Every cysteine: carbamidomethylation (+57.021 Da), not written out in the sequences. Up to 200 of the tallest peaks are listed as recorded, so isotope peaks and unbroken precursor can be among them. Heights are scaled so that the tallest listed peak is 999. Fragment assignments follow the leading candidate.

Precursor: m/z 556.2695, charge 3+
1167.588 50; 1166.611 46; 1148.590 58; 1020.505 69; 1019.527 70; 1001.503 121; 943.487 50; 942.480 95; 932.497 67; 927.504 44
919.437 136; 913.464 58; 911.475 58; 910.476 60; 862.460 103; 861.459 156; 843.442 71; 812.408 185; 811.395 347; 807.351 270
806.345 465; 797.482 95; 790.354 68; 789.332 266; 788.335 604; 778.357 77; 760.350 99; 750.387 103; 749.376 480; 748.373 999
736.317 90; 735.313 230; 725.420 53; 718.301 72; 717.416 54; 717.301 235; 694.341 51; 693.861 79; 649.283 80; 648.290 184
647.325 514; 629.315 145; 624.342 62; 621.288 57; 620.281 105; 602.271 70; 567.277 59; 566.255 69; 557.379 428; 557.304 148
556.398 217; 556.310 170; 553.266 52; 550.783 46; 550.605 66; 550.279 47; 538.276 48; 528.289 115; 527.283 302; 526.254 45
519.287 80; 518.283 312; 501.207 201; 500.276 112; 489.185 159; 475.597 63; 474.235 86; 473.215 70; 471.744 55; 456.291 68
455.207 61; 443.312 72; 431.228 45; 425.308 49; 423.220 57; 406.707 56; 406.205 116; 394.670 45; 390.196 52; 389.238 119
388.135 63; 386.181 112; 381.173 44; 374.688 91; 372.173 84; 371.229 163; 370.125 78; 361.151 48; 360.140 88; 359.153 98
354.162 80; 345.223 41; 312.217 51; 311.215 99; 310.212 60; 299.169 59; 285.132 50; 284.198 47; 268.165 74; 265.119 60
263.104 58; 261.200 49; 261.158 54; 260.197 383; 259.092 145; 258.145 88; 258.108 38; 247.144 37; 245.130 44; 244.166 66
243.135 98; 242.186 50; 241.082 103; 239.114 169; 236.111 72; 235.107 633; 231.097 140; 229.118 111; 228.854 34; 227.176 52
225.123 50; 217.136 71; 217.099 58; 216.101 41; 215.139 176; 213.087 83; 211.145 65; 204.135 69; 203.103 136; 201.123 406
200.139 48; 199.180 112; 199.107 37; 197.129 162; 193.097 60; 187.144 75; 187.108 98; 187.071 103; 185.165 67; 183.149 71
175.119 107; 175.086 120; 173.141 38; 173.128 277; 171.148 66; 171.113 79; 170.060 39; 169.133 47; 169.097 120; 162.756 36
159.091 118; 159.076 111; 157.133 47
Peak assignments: 260.197 (y2 +LK), 389.238 (y3 +E), 518.283 (y4 +E), 647.325 (y5 +E), 748.373 (y6 +T), 374.688 (y6^2), 861.459 (y7 +L), 431.228 (y7^2), 932.497 (y8 +A), 1019.527 (y9 +S), 1166.611 (y10 +F), 263.104 (b2 +DF), 501.207 (b4 +TH), 648.290 (b5 +F), 735.313 (b6 +S), 806.345 (b7 +A), 919.437 (b8 +L), 242.186 (y2-H2O), 371.229 (y3-H2O), 500.276 (y4-H2O), 629.315 (y5-H2O), 843.442 (y7-H2O), 1001.503 (y9-H2O), 1148.590 (y10-H2O), 693.861 (y12-H2O^2), 694.341 (y12-NH3^2), 717.301 (b6-H2O), 359.153 (b6-H2O^2), 788.335 (b7-H2O), 394.670 (b7-H2O^2), 566.255 (b10-H2O^2), 235.107 (a2), 473.215 (a4), 620.281 (a5), 778.357 (a7), 550.605 (parent-NH3^3), 159.076 (internal-SA), 187.144 (internal-LT-CO), 197.129 (internal-LT-H2O), 203.103 (internal-TE-CO), 213.087 (internal-TE-H2O), 215.139 (internal-LT), 225.123 (internal-EL-H2O), 231.097 (internal-TE), 239.114 (internal-TH), 241.082 (internal-EE-H2O), 243.135 (internal-EL), 259.092 (internal-EE), 285.132 (internal-HF), 360.140 (internal-TEE), 370.125 (internal-EEE-H2O), 386.181 (internal-FTH), 388.135 (internal-EEE), 489.185 (internal-TEEE), 236.111 (a2 13C), 261.200 (y2 13C), 519.287 (y4 13C), 621.288 (a5 13C), 718.301 (b6-H2O 13C), 736.317 (b6 13C), 749.376 (y6 13C), 789.332 (b7-H2O 13C), 807.351 (b7 13C), 862.460 (y7 13C)
Assignment: DFTHFSALTEEELK
Conf.: near certain
Also possible: -
Modified residues: none
Molecular formula: C75H111N17O26
Mass error: -1.2 ppm
Intensity explained: 57%
Taxon: Aquifex aeolicus
Precursor neutral mass: 1665.787 Da
Termini: one end was not made by the enzyme
Order not fixed by the main ion series: D1-F2, T3-H4, L13-K14

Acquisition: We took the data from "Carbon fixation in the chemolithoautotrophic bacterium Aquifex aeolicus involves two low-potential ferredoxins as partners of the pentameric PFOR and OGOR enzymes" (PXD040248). Origin (species): Aquifex aeolicus. The sample: strain: VF5; material: cells; medium: SME mineral medium with thiosulfate under H2/CO2; time: late exponential phase; extract: total protein extract (5% SDS), S-Trap digestion. Proteins were proteolysed with trypsin. The instrument in this experiment was Q Exactive; ions were fragmented by HCD.